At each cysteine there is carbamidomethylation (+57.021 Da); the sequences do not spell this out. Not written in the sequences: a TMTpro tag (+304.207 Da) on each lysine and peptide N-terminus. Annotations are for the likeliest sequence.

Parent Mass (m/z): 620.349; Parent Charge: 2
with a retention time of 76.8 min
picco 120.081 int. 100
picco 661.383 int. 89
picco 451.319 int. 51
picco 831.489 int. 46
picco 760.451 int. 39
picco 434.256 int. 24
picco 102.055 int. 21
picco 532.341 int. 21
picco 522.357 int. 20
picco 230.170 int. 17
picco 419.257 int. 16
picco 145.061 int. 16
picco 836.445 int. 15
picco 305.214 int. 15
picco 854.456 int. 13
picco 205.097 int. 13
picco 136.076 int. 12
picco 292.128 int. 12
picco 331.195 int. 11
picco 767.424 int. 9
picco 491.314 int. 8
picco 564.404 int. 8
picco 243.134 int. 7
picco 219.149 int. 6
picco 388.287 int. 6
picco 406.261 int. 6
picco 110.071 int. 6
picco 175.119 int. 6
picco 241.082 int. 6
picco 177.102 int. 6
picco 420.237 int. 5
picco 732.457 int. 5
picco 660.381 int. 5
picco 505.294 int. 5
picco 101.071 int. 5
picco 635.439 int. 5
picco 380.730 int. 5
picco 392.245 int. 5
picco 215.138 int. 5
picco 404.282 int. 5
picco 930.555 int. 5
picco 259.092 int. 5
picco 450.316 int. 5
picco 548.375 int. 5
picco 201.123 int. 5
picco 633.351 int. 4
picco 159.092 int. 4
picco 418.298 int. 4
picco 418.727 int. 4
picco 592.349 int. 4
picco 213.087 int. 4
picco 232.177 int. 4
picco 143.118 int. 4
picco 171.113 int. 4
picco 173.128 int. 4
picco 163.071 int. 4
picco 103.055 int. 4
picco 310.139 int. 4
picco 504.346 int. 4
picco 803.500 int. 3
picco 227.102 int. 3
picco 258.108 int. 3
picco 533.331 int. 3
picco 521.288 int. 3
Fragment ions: imm F at 120.081, b3 at 661.383, b5 at 831.489, b4 at 760.451, imm E at 102.055, b2 at 532.341, b1 at 419.257, y2-H2O at 145.061, intact tag at 305.214, internal FG at 205.097, y3-H2O at 292.128, internal LE at 243.134, internal FG-CO at 177.102, a4 at 732.457, internal LE-CO at 215.138, b6 at 930.555, internal VA-CO at 143.118, internal VA at 171.113, y2 at 163.071, y3 at 310.139, a2 at 504.346
Possible peptides:
1. NLEVAVFGS - almost certain, 99%
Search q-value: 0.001 | Residues the ladder does not order: G8-S9

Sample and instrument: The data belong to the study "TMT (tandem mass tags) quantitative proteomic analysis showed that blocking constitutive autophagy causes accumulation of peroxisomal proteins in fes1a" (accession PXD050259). Source organism: Arabidopsis thaliana. Recorded for this sample: material: seedlings; medium: MS solid medium. Digestion of the proteins employed trypsin. The spectra come from Q Exactive HF, and fragmentation was by HCD.